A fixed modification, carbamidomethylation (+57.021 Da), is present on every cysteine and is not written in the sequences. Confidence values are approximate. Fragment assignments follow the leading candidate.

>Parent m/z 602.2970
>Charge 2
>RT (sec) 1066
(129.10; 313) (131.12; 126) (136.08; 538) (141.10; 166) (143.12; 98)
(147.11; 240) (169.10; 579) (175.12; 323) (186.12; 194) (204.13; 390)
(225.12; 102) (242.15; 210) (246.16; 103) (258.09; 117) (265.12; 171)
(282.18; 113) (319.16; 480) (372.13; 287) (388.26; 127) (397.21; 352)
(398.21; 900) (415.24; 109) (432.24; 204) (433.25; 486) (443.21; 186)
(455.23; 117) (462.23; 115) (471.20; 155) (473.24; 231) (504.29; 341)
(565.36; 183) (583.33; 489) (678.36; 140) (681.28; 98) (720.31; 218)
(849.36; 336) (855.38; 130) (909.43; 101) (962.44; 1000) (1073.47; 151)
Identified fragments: 962.44: y8 | 849.36: y7 | 175.12: y1 | 720.31: y6 | 242.15: b2 | 1073.47: y9-NH3 | 462.23: y4 | 246.16: y2 | 225.12: b2-NH3
Candidates:
  IQLEEESEAR: 99%
PTMs: none
Calculated monoisotopic mass: 1202.5779 Da
Error: +1.3 ppm
Explained intensity: 24%
Bonds covered: 6 of 9
Protein match: Paramyosin (LOC409787, A0A7M7L7D3)
Protein positions: 271-280
Organism: Apis mellifera
Neutral mass: 1202.579 Da
Residues whose order the peaks leave open: I1-Q2, S7-E8

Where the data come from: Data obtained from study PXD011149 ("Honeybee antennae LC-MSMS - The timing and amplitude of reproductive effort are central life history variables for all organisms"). The sample is from Apis mellifera. Protein digestion was performed with trypsin. What were the spectra measured on? Q Exactive.